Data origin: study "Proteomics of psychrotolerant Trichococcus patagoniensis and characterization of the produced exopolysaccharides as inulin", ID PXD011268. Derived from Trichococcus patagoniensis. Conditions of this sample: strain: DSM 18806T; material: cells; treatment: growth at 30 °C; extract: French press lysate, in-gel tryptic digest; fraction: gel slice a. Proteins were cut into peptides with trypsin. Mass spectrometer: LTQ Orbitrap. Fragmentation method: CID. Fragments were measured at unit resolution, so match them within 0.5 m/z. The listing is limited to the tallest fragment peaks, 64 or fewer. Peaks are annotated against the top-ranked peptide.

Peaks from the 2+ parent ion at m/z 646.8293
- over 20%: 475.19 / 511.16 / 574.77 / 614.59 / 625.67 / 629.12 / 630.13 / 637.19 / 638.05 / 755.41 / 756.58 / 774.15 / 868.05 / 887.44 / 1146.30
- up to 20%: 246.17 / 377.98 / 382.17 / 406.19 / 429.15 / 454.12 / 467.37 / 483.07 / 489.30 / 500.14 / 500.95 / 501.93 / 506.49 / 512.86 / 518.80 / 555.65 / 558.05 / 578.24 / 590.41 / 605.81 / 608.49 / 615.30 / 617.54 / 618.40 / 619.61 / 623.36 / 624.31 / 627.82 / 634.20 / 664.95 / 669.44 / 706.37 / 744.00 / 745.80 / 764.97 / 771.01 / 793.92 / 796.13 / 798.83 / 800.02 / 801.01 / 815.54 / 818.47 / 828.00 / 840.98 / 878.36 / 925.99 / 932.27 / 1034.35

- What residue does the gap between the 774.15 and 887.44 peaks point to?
  The difference is 113.29, which corresponds to leucine or isoleucine (L/I), residue mass 113.08.

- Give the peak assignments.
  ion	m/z
y_2	246.17
y_4	475.19
y_7	774.15
y_8	887.44
y_9	1034.35
y_10++	574.77
y_11++	618.40
b_4	406.19
b_9	932.27
b_11	1146.30
a_4	377.98

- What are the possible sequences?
  GSNFLEGLNDVK
P(correct): 0.99

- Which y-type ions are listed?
  y2, y4, y7, y8, y9, y10 and y11.